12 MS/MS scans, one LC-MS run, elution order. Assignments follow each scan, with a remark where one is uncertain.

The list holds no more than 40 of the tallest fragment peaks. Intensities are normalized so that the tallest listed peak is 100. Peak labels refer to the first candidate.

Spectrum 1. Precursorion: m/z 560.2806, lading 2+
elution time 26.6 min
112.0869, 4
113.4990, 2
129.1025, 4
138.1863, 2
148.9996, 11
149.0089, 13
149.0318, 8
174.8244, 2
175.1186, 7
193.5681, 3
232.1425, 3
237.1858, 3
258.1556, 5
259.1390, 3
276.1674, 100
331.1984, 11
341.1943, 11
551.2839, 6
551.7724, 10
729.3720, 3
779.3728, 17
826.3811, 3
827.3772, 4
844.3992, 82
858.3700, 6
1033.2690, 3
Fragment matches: {"y1": 175.1186, "y2": 276.1674, "y6": 779.3728, "b3": 341.1943, "b6": 729.3720, "b7": 844.3992, "y2-H2O": 258.1556, "y2-NH3": 259.1390, "b7-H2O": 826.3811, "b7-NH3": 827.3772, "p-H2O^2+": 551.2839, "p-NH3^2+": 551.7724, "Imm-R-NH3": 112.0869}
Possible identities:
- PSRPYQDTR	almost certain, 98%
Mods: none

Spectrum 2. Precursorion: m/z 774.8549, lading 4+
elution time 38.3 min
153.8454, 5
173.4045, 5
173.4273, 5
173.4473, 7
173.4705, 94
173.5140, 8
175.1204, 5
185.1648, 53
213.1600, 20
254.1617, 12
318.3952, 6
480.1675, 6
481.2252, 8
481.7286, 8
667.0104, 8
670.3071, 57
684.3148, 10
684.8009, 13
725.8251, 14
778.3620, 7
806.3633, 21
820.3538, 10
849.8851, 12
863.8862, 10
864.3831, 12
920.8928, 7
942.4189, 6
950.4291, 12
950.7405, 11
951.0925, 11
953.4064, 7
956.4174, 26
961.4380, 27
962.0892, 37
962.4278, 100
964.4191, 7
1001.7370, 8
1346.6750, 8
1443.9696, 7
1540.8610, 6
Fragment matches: none
Possible identities: none found

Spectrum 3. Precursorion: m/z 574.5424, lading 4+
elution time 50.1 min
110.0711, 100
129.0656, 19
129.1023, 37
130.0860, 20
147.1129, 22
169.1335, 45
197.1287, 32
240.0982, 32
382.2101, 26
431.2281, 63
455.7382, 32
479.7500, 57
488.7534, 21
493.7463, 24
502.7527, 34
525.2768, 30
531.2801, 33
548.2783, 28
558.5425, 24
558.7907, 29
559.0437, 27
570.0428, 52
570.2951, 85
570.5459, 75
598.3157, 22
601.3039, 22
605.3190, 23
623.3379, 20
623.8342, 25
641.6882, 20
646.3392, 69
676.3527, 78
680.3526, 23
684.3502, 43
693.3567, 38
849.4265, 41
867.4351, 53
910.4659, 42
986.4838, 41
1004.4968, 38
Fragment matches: {"y1": 147.1129, "y5": 605.3190, "y6": 676.3527, "y8": 910.4659, "y8^2+": 455.7382, "y10^2+": 548.2783, "y12^2+": 646.3392, "y12^3+": 431.2281, "y17^3+": 641.6882, "b7": 867.4351, "b8": 1004.4968, "b8^2+": 502.7527, "b12^2+": 693.3567, "y1-H2O": 129.1023, "y1-NH3": 130.0860, "b2-H2O": 240.0982, "b7-H2O": 849.4265, "b8-H2O": 986.4838, "b8-H2O^2+": 493.7463, "b12-H2O^2+": 684.3502, "p-H2O^4+": 570.0428, "p-NH3^4+": 570.2951, "PV-CO internal": 169.1335, "PV internal": 197.1287, "PVAN internal": 382.2101, "Imm-H": 110.0711, "p-NH3^4+ M+1": 570.5459}
Possible identities:
- EQDQRPLHPVANPHAEIS[Formyl]TK	less likely, 25%
- EQDQRPLHPVANPHAEIST[Formyl]K	less likely, 10%

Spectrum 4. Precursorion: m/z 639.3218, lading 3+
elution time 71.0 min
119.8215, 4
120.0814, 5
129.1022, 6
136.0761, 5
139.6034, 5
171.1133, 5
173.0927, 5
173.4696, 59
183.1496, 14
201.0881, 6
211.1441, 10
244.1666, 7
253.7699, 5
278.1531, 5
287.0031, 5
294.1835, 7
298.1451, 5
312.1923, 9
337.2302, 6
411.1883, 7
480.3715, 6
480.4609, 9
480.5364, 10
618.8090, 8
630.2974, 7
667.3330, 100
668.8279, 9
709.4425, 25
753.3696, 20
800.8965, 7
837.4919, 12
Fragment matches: {"y6": 753.3696, "y11^2+": 618.8090, "y12^2+": 667.3330, "b2": 201.0881, "b3": 298.1451, "a2": 173.0927, "PLT-H2O internal": 294.1835, "PLT internal": 312.1923, "PPTN[Deamidated] internal": 411.1883}
Possible identities:
- AEPLTAPPTN[Deamidated]GLPHTQDR	about even, 40%

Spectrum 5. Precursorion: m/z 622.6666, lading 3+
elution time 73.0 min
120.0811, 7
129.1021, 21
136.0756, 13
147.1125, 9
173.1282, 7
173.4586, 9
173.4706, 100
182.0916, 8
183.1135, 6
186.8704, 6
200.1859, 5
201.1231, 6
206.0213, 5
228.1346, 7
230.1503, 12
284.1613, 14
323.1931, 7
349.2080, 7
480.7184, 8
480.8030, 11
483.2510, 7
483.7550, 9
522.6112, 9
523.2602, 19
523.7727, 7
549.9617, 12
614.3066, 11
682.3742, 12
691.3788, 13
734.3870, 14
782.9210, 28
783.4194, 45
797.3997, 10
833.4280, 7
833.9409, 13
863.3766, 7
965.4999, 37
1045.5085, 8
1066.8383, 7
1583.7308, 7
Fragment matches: {"y1": 147.1125, "y3": 349.2080, "y6": 682.3742, "y7": 797.3997, "y9": 965.4999, "y9^2+": 483.2510, "y14^2+": 734.3870, "y15^2+": 782.9210, "y16^2+": 833.4280, "b2": 201.1231, "y1-H2O": 129.1021, "y2-H2O": 230.1503, "b2-H2O": 183.1135, "b3-H2O": 284.1613, "a2": 173.1282, "Imm-F": 120.0811, "y15^2+ M+1": 783.4194}
Possible identities:
- LSTPSSVTKPAN[Deamidated]SVFTTK	highly likely, 90%
Mods: deamidation on N12

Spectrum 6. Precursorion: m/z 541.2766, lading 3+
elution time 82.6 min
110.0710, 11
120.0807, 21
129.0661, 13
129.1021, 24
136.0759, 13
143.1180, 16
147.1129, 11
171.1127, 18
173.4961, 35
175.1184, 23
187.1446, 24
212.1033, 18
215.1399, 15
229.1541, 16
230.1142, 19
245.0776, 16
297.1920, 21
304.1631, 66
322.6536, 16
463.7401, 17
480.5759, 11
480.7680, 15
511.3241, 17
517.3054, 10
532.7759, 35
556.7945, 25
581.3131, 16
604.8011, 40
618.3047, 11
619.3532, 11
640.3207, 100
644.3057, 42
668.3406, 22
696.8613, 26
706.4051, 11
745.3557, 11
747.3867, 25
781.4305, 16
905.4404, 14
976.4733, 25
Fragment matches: none
Possible identities: no peptide assigned

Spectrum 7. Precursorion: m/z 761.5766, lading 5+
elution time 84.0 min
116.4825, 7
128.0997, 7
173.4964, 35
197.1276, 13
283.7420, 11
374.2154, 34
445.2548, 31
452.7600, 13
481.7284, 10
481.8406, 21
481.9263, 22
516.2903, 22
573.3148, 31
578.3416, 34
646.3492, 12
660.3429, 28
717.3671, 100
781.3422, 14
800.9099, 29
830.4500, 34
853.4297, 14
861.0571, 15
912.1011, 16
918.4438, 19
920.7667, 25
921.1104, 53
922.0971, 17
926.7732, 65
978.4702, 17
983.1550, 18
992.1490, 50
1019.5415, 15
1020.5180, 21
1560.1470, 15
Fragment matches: {"y4": 374.2154, "y5": 445.2548, "y6": 516.2903, "y7": 573.3148, "y8": 660.3429, "y9": 717.3671, "y10": 830.4500, "b5": 578.3416, "b9^2+": 452.7600, "b10": 1019.5415, "b13^2+": 646.3492, "b16^2+": 800.9099, "b26^3+": 926.7732, "b28^3+": 992.1490, "PV internal": 197.1276}
Possible identities:
- NRPPLPAGTN[Deamidated]SKGPPDFSSDEEREPTPVLGSGAAAAGR	more likely than not, 80%

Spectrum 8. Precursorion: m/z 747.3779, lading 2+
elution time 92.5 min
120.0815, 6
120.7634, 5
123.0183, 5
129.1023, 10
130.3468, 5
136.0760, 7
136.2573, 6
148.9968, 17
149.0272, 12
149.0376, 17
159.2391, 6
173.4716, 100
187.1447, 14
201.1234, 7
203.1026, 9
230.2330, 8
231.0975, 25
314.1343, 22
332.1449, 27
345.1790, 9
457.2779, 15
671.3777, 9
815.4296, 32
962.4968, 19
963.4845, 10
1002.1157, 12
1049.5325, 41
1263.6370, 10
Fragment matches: {"y5": 457.2779, "y7": 671.3777, "y9": 815.4296, "y10": 962.4968, "y11": 1049.5325, "b2": 231.0975, "b3": 332.1449, "y1-H2O": 129.1023, "b3-H2O": 314.1343, "a2": 203.1026, "IS internal": 201.1234, "Imm-F": 120.0815}
Possible identities:
- TETISFGSVS[Formyl]PGGVK	more likely than not, 75%
- TETISFGS[Formyl]VSPGGVK	less likely, 15%

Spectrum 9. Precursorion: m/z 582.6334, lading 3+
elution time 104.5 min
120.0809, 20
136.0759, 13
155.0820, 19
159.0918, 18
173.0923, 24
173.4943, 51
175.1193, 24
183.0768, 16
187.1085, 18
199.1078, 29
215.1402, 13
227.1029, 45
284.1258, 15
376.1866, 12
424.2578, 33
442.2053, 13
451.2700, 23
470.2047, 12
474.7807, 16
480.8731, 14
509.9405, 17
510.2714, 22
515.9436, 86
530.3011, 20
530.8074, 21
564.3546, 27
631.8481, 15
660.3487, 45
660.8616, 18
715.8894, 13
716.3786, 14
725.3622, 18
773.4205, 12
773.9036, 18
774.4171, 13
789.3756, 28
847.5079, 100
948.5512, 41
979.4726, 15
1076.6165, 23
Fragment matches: {"y1": 175.1193, "y3": 451.2700, "y4": 564.3546, "y6": 847.5079, "y6^2+": 424.2578, "y7": 948.5512, "y7^2+": 474.7807, "y8": 1076.6165, "y9^2+": 631.8481, "y12^2+": 773.4205, "y12^3+": 515.9436, "y8-NH3^2+": 530.3011, "y11-H2O^2+": 715.8894, "y11-NH3^2+": 716.3786, "b2-H2O": 183.0768, "a2": 173.0923, "TP internal": 199.1078, "PE internal": 227.1029, "PEG internal": 284.1258, "PEGW internal": 470.2047, "Imm-Y": 136.0759, "Imm-W": 159.0918, "y8-NH3^2+ M+1": 530.8074}
Possible identities:
- EAPEGWQTPK[Carboxymethyl]IYLR	more likely than not, 75%

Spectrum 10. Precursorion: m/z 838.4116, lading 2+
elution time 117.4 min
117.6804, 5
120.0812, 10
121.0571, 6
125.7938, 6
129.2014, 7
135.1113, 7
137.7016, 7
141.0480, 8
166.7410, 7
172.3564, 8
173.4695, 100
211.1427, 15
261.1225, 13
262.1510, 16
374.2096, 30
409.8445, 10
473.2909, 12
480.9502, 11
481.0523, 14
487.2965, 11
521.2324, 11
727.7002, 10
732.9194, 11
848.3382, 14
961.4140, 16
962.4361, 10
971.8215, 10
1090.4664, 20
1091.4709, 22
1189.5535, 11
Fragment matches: {"y2": 262.1510, "y5": 521.2324, "y8": 848.3382, "y9": 961.4140, "y10": 1090.4664, "y11": 1189.5535, "b2": 211.1427, "b3": 374.2096, "b4": 487.2965, "y10 M+1": 1091.4709}
Possible identities:
- LPYLVELS[Formyl]PDGSDSR	highly likely, 85%
Mods: formylation on S8

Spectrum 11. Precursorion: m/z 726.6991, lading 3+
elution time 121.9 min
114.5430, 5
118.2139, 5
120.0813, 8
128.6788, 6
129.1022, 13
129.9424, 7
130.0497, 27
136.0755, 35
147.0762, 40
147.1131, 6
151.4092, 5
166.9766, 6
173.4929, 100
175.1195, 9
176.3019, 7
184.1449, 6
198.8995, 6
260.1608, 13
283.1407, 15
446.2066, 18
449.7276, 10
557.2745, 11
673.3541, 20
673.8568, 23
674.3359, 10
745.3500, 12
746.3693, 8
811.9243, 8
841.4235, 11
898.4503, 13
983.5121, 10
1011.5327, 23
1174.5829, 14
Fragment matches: {"y1": 147.0762, "y2": 260.1608, "b5": 557.2745, "b8": 841.4235, "b9": 898.4503, "b9^2+": 449.7276, "b10": 1011.5327, "b11": 1174.5829, "y1-NH3": 130.0497, "PAN internal": 283.1407, "YPAN internal": 446.2066, "Imm-Y": 136.0755}
Possible identities:
- GRLDN[Deamidated]GQVGLYPANYVEAIQ	highly likely, 85%
Mods: deamidation on N5

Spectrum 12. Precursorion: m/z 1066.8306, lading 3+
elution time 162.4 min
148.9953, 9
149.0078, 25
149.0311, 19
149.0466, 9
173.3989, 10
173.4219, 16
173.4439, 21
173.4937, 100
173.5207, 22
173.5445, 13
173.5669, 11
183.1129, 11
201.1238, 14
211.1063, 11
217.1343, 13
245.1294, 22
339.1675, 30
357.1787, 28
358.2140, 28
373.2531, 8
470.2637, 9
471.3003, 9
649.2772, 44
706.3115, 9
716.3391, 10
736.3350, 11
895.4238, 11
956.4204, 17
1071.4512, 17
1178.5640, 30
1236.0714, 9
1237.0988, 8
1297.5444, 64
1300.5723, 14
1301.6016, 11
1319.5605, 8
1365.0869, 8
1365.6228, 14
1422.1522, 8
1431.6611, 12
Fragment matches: {"y3": 373.2531, "y6": 736.3350, "y8": 956.4204, "y9": 1071.4512, "y11": 1297.5444, "y11^2+": 649.2772, "y20^2+": 1178.5640, "y21^2+": 1236.0714, "b3": 357.1787, "b4": 470.2637, "b12": 1431.6611, "b2-H2O": 211.1063, "b3-H2O": 339.1675, "b11-H2O": 1300.5723, "a2": 201.1238, "PF-CO internal": 217.1343, "PF internal": 245.1294, "LPF internal": 358.2140, "LPFL internal": 471.3003}
Possible identities:
- EVQLEEDPDLQLPFLLPEDGYSC[Carboxymethyl]DVVR plus a sodium ion in place of a proton (+21.982 Da), site not determined	about even, 40%

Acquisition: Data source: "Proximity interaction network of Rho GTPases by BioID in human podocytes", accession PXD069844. Species of origin: Homo sapiens. The sample: material: immortalized podocytes, streptavidin pulldown; treatment: BioID bait Rac1; genotype: nucleotide-free mutant. Protease for the digest: trypsin. Acquired on Orbitrap Fusion.